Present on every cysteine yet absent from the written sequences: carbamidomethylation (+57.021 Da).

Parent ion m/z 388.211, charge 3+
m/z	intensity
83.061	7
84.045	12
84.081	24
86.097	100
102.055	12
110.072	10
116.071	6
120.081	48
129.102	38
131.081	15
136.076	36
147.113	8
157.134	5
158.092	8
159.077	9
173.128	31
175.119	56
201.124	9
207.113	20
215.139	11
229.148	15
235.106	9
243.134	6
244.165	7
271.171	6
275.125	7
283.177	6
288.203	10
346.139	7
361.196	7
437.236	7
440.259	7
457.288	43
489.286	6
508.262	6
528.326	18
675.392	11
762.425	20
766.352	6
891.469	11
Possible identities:
1. ASIESFAPGKR | 99%
Modifications: none | Backbone bonds with an ion: 7 of 10 | Measured neutral mass: 1161.611 Da | Stretches of unproven order: A1-S2, P8-K10
Ion assignments:
83.061	7	?
84.045	12	imm. E-H2O
84.081	24	imm. K-NH3
86.097	100	imm. L/I
102.055	12	imm. E
110.072	10	?
116.071	6	?
120.081	48	imm. F
129.102	38	?
131.081	15	a2
136.076	36	?
147.113	8	?
157.134	5	?
158.092	8	y1-NH3
159.077	9	b2
173.128	31	int SI-CO
175.119	56	y1
201.124	9	int SI
207.113	20	int SF-CO
215.139	11	int IE-CO
229.148	15	y4++
235.106	9	int SF
243.134	6	int IE
244.165	7	a3
271.171	6	?
275.125	7	?
283.177	6	int PGK
288.203	10	?
346.139	7	?
361.196	7	?
437.236	7	y8-H2O++
440.259	7	y4-NH3
457.288	43	y4
489.286	6	?
508.262	6	?
528.326	18	y5
675.392	11	y6
762.425	20	y7
766.352	6	?
891.469	11	y8

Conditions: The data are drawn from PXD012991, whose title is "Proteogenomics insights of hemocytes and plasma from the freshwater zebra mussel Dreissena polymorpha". Species sampled: Dreissena polymorpha. The protein sample was treated with trypsin for digestion. For these measurements the instrument was Q Exactive.